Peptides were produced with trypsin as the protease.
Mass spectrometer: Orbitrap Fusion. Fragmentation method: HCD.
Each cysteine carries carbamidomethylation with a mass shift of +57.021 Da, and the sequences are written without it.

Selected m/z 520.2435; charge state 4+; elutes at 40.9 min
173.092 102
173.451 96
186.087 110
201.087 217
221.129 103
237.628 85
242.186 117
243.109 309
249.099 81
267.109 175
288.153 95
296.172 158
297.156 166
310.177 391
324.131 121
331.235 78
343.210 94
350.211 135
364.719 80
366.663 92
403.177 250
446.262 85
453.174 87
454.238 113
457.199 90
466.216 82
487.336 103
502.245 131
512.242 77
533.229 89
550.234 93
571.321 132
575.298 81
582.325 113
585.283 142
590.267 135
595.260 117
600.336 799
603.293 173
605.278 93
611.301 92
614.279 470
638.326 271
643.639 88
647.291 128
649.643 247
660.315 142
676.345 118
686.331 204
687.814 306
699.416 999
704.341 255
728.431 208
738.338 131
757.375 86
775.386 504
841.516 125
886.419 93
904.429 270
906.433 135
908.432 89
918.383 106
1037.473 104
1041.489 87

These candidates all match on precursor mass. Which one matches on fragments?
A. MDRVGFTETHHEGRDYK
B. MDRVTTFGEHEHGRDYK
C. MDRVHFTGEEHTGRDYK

B.

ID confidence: 0.99
Identified fragments: 249.099 int EH-H2O | 267.109 int EH | 310.177 y2 | 324.131 int GEH | 403.177 b3 | 453.174 int GEHE | 466.216 int HGRD | 502.245 b4 | 512.242 y8-H2O^2+ | 575.298 a5 | 585.283 b5-H2O | 590.267 b15^3+ | 603.293 b5 | 605.278 y10-H2O^2+ | 611.301 y15^3+ | 614.279 y10^2+ | 638.326 y5 | 649.643 y16^3+ | 676.345 a6 | 686.331 b6-H2O | 687.814 y11^2+ | 704.341 b6 | 738.338 y12^2+ | 757.375 y6-H2O | 775.386 y6 | 886.419 y7-H2O | 904.429 y7 | 908.432 b8 | 1037.473 b9 | 1041.489 y8